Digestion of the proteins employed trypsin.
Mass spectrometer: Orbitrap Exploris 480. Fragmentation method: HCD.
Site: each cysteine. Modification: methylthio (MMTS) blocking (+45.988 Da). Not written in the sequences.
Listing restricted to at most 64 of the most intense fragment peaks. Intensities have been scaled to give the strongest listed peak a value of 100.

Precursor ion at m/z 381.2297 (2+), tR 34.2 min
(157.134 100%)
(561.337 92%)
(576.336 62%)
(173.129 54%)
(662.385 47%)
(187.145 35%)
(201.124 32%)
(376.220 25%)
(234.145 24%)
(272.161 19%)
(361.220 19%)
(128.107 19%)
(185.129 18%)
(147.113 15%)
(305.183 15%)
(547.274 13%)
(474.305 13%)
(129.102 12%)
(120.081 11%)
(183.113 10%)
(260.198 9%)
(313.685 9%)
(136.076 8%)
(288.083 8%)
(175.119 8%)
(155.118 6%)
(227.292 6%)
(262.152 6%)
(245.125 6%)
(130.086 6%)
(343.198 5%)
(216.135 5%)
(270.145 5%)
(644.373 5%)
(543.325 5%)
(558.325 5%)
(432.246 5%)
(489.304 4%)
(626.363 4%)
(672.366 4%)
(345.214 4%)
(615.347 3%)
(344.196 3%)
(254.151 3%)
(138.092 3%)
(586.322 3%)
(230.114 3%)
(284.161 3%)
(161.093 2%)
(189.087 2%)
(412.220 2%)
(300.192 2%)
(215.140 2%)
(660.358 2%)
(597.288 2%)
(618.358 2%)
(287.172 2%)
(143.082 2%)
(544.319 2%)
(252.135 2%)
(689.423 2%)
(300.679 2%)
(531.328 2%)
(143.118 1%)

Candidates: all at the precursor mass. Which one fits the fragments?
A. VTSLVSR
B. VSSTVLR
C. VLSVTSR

Chosen: A (VTSLVSR). Counting the matched b and y ions gives 7 for A, 2 for B and 4 for C.

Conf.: 99%
Labelled peaks: 175.119 = y1, 262.152 = y2, 361.220 = y3, 474.305 = y4, 561.337 = y5, 662.385 = y6, 201.124 = b2, 245.125 = y2-NH3, 344.196 = y3-NH3, 543.325 = y5-H2O, 644.373 = y6-H2O, 183.113 = b2-H2O, 270.145 = b3-H2O, 173.129 = a2, 161.093 = int(TS-CO), 189.087 = int(TS), 300.192 = int(SLV)